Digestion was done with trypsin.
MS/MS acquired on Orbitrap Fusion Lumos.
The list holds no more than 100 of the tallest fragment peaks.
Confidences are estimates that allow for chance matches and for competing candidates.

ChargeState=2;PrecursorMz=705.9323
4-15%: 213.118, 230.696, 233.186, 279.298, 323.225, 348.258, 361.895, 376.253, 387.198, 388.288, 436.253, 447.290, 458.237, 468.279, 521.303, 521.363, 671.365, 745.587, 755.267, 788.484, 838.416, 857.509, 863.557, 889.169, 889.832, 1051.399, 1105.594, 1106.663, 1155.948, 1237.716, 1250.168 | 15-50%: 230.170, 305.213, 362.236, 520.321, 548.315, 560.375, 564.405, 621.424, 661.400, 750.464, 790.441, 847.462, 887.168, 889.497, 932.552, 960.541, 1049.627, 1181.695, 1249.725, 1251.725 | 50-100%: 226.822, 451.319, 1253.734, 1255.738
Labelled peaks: 305.213 (intact tag) | 362.236 (b1) | 451.319 (y1) | 520.321 (a2) | 548.315 (b2) | 564.405 (y2) | 621.424 (y3) | 661.400 (b3) | 750.464 (y4) | 790.441 (b4) | 847.462 (b5) | 863.557 (y5) | 932.552 (a6) | 960.541 (b6) | 1049.627 (y6)
Best candidate: [TMTpro]-GWLEGIK[TMTpro] (0.99)
Mods: a TMTpro tag on the N-terminus and a TMTpro tag on K7; Bonds covered: 6 of 6; Precursor neutral mass: 1409.850 Da